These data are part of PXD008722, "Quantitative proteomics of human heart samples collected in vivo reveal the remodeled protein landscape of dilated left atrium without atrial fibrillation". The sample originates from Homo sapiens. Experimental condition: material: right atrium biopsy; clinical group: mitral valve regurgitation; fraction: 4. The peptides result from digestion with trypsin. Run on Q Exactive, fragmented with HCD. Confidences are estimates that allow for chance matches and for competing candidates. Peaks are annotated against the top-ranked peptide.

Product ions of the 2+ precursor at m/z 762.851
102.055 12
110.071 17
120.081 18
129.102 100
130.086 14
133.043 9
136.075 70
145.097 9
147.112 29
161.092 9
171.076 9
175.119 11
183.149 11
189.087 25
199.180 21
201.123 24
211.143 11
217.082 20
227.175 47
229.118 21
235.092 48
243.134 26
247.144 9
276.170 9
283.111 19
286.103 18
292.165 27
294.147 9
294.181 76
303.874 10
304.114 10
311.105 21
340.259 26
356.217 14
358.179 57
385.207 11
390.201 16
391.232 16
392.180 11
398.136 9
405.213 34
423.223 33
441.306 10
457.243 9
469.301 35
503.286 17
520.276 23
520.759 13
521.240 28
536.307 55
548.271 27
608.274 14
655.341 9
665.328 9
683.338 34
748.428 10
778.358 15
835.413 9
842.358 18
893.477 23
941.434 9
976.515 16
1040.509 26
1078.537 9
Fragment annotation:
| m/z | ion |
|---|---|
| 235.092 | y2 +TD |
| 842.358 | y7 |
| 292.165 | b2 +YK |
| 391.232 | b3 +V |
| 520.276 | b4 +E |
| 683.338 | b5 +Y |
| 893.477 | b7 +PI |
| 1040.509 | b8 +M(ox) |
| 520.759 | b8 2+ |
| 217.082 | y2-H2O |
| 304.114 | y3-H2O |
| 778.358 | y7-CH4SO |
| 665.328 | b5-H2O |
| 976.515 | b8-CH4SO |
| 655.341 | a5 |
| 358.179 | PIM(ox) internal |
| 392.180 | VEY internal |
| 398.136 | M(ox)YS internal |
| 521.240 | YPIM(ox) internal |
| 608.274 | PIM(ox)YS internal |
| 102.055 | Imm-E |
| 136.075 | Imm-Y |
Plausible peptides: {"YKVEYPIM(ox)YSTD": 0.99}
Mods: oxidation on M8
Share of listed intensity explained: 36%
Bond coverage: 7 of 11
Protein's organism: Homo sapiens
Residues whose order the peaks leave open: Y1-K2, P6-I7, Y9-S10, T11-D12